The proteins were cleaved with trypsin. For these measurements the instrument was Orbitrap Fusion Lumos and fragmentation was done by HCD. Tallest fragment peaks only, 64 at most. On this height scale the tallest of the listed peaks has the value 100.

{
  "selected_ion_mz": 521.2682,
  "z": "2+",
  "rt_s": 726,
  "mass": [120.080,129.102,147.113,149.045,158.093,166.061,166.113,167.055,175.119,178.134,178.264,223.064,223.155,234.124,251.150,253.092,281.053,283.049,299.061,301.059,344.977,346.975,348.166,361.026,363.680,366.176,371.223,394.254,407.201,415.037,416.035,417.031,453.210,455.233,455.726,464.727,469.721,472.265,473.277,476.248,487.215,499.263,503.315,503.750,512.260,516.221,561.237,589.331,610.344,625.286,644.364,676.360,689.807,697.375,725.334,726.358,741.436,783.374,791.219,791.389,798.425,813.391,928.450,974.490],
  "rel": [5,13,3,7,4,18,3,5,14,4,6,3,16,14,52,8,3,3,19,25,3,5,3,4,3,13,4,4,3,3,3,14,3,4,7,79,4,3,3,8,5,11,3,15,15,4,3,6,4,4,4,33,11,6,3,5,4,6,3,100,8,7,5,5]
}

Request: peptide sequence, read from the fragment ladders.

Precursor at m/z 521.2682 and 2+, hence neutral mass 1040.522 Da.

y series, read from the C-terminus, beginning at water plus a proton (19.018):
y1 175.119: +156.101 = R
y ion 476.248: +301.129 = residues not identified by this step
y ion 589.331: +113.083 = L/I
y ion 676.360: +87.029 = S
y ion 791.389: +115.029 = D
y ion 928.450: +137.061 = H
Last y ion to whole peptide (MH+): 113.08 = L/I

b-ion ladder, read starting at the N-terminus, from a single proton (1.007):
b2 251.150: +250.143 = possibly H + L/I (order not shown)
b3 366.176: +115.026 = D
b4 453.210: +87.034 = S

These steps get as far as LHDSL[gap 301.129]R, leaving the gaps open. I and L are not distinguished.

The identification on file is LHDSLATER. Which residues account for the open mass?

- ATE: calculated 301.127, observed 301.129
Total: 1040.525 Da calculated, 1040.522 Da from the precursor.

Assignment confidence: 0.99
Identified fragments: 175.119 = y1; 476.248 = y4; 589.331 = y5; 676.360 = y6; 791.389 = y7; 928.450 = y8; 464.727 = y8 2+; 251.150 = b2; 366.176 = b3; 453.210 = b4; 158.093 = y1-NH3; 455.726 = y8-H2O 2+; 348.166 = b3-H2O; 223.155 = a2; 512.260 = prec-H2O 2+; 253.092 = int. HD